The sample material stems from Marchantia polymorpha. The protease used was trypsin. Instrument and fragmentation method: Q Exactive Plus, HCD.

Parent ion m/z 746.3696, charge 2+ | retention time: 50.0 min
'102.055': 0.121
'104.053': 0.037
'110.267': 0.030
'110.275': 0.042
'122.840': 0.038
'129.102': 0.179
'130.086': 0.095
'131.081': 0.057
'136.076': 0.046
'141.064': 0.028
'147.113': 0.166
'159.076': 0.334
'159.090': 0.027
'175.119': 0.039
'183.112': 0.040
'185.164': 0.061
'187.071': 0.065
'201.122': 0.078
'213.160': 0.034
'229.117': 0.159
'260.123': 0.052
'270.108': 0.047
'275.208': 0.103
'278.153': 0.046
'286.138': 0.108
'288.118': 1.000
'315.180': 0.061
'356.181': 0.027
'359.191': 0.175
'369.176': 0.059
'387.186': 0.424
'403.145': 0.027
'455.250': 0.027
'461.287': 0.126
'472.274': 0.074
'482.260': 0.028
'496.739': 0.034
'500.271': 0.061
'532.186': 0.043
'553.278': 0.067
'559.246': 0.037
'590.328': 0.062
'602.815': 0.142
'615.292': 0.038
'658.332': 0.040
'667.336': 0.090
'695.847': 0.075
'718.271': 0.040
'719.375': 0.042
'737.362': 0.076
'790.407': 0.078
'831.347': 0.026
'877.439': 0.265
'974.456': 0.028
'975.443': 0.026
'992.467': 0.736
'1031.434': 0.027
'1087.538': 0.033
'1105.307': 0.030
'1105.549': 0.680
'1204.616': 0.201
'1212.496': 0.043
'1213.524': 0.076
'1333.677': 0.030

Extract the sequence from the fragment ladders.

In neutral form, the 2+ precursor at m/z 746.3696 has a mass of 1490.725 Da.

y series, reading in from the C-terminus, initial value water plus a proton (19.018):
y1 147.113: +128.095 = K
y2 275.208: +128.095 = K
y3 461.287: +186.079 = W
y4 590.328: +129.041 = E
y5 719.375: +129.047 = E
y6 790.407: +71.032 = A
y7 877.439: +87.032 = S
y8 992.467: +115.028 = D
y9 1105.549: +113.082 = L/I
y10 1204.616: +99.067 = V
y11 1333.677: +129.061 = E
Step from the final y ion to the whole peptide (MH+): 158.05 = possibly A + S, or G + T (order not shown)

b-ion series, N-terminus onward, starting at 1.007 (a proton):
b2 159.076: +158.069 = possibly A + S, or G + T (order not shown)
b3 288.118: +129.042 = E
b4 387.186: +99.068 = V
b5 500.271: +113.085 = L/I
b6 615.292: +115.021 = D

Reading, N- to C-terminus: (158.069 Da)EVLDSAEEWKK (unresolved stretches are given as masses). Mass does not tell L from I, so L stands for either.

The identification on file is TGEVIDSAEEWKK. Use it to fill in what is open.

TG weighs 158.069, for the gap of 158.069.
The whole peptide comes to 1490.725 Da, against 1490.725 measured.

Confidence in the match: 99%
Marked peaks:
b3: 288.118
y8: 992.467
y9: 1105.549
b4: 387.186
b2: 159.076
y7: 877.439
y10: 1204.616
y1-H2O: 129.102
a4: 359.191
y1: 147.113
int EV: 229.117
y10 2+: 602.815
y3: 461.287
immonium E: 102.055
int GEV: 286.138
y2: 275.208
y1-NH3: 130.086
y11 2+: 667.336
y6: 790.407
int EV-CO: 201.122
prec-H2O 2+: 737.362
y12 2+: 695.847
a5: 472.274
y9 2+: 553.278
int GE: 187.071
y4: 590.328
int WK: 315.180
b5: 500.271
int VI-CO: 185.164
b4-H2O: 369.176
a2: 131.081
a3: 260.123
b3-H2O: 270.108
y5: 719.375
y11-H2O 2+: 658.332
b6: 615.292
y8 2+: 496.739
int VI: 213.160
y9-H2O: 1087.538
y11: 1333.677
b2-H2O: 141.064
y8-H2O: 974.456
b5-H2O: 482.260
immonium W: 159.090
int DSAE: 403.145
y8-NH3: 975.443